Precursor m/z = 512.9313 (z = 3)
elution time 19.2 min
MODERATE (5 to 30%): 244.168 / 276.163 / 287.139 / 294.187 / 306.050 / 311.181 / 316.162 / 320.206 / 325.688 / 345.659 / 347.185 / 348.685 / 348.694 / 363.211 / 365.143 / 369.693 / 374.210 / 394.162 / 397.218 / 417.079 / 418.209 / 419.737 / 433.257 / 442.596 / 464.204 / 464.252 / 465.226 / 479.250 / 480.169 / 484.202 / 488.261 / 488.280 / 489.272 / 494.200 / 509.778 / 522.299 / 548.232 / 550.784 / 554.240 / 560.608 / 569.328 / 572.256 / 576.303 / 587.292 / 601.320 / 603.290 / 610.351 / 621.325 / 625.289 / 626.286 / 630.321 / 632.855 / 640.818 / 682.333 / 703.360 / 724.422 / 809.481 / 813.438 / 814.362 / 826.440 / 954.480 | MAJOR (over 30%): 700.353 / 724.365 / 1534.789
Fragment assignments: y2 (294.187), y4 (488.261), y5 (603.290), y6 (700.353), y7 (813.438), y12++ (703.360), b5 (625.289), b6 (724.365), internal HNNV (465.226), internal PN[Deamidated]GHF (554.240)
Putative IDs:
1) MKHNNVIPN[Deamidated]GHFK | very strong
Molecular formula: C68H105N21O18S | Neutral mass: 1535.772 Da | Residues whose order the peaks leave open: K2-N5, G10-H11, F12-K13

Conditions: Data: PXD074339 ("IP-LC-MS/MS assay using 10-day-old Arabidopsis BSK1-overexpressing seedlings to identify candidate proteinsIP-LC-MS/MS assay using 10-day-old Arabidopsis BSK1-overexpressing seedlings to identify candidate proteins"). Organism: Arabidopsis thaliana. Experimental condition: material: seedlings; time: 10 days; extract: anti-GFP immunoprecipitation. The digesting enzyme was trypsin. Acquired on timsTOF Pro with CID.